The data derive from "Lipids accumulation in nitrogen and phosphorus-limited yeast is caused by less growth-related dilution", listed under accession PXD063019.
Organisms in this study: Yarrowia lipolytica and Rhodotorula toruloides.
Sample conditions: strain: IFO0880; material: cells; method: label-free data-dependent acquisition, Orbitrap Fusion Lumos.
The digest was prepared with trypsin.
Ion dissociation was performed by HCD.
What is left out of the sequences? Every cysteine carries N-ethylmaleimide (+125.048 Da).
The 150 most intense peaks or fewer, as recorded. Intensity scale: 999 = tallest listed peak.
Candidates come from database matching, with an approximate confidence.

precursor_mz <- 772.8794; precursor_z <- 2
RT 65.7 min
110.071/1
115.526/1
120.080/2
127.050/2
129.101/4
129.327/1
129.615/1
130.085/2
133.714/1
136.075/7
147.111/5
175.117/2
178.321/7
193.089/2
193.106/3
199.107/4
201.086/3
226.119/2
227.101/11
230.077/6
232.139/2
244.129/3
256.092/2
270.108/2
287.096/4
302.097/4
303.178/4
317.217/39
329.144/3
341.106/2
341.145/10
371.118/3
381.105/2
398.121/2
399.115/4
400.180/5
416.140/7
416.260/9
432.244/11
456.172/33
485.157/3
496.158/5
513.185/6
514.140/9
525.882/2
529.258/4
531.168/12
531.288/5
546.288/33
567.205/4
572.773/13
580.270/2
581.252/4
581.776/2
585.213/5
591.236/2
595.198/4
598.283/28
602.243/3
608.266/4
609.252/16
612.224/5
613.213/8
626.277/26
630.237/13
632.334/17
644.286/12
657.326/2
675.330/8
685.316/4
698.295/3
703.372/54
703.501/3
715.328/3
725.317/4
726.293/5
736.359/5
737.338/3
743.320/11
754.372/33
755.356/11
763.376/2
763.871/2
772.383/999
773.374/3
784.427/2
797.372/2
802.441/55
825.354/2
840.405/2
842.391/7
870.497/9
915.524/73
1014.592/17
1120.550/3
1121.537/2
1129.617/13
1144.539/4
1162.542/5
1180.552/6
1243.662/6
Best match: N(+0.98)GENDVLVATDLAGR
Match confidence: highly likely, 95%
Modified residues: deamidation on N1 | Intensity explained: 20% | Cleavages seen: 12 of 14 | Measured neutral mass: 1543.744 Da | Order not shown by the fragments: N1-E3
Peak assignments: 175.117 is y1, 230.077 is int ND, 232.139 is y2, 302.097 is b3, 303.178 is y3, 329.144 is int NDV, 399.115 is b4-NH3, 416.140 is b4, 416.260 is y4, 514.140 is b5-NH3, 531.168 is b5, 531.288 is y5, 602.243 is a6, 612.224 is b6-H2O, 613.213 is b6-NH3, 630.237 is b6, 632.334 is y6, 703.372 is y7, 715.328 is a7, 725.317 is b7-H2O, 726.293 is b7-NH3, 743.320 is b7, 763.871 is parent-H2O^2, 784.427 is y8-H2O, 802.441 is y8, 825.354 is b8-NH3, 842.391 is b8, 915.524 is y9, 1014.592 is y10, 1129.617 is y11, 1243.662 is y12